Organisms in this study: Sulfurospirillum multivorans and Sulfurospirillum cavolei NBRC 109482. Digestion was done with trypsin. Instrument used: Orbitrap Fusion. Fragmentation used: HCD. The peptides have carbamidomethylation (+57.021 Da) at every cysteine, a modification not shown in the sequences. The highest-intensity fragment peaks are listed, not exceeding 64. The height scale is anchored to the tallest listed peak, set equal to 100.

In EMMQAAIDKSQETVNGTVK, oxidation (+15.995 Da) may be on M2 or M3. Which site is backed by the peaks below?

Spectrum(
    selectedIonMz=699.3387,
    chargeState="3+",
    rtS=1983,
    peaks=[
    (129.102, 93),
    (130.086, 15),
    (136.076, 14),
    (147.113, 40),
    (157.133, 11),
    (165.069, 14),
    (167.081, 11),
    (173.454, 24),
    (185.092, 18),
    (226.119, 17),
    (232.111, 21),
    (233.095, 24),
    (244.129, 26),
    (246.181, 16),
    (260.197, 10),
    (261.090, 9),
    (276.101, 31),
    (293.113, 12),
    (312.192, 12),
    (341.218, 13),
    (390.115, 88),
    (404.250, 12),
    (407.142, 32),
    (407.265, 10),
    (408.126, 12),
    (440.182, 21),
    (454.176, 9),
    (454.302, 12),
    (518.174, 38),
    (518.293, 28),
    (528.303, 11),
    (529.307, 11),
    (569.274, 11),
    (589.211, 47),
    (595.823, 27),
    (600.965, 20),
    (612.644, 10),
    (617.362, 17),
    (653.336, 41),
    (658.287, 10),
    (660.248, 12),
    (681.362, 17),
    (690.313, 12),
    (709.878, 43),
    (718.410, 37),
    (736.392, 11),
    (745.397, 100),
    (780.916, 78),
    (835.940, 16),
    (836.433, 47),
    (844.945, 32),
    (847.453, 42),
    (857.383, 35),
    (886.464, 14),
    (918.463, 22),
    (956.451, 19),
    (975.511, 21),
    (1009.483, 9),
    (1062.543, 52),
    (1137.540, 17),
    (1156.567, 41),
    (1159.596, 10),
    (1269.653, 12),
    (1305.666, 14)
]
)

The answer is M3, corresponding to EMM(ox)QAAIDKSQETVNGTVK. Supporting ion data: b2 at 261.090 and y17++ at 918.463. Fit: M3, not M2.

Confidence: 0.99
Peak annotations: y1-H2O 129.102; y1-NH3 130.086; y1 147.113; a2 233.095; internal DK 244.129; y2 246.181; b2 261.090; internal M(ox)Q 276.101; b3-H2O 390.115; y4 404.250; internal MM(ox)Q 407.142; b3 408.126; b4-H2O 518.174; y5 518.293; b5-H2O 589.211; y11++ 595.823; y17+++ 612.644; y6 617.362; y12++ 653.336; b6-H2O 660.248; y13++ 709.878; y7 718.410; y14-H2O++ 736.392; y14++ 745.397; y15++ 780.916; y16-H2O++ 835.940; y16-NH3++ 836.433; y16++ 844.945; y8 847.453; y17-CH4SO++ 886.464; y17++ 918.463; y9 975.511; y10 1062.543; y12 1305.666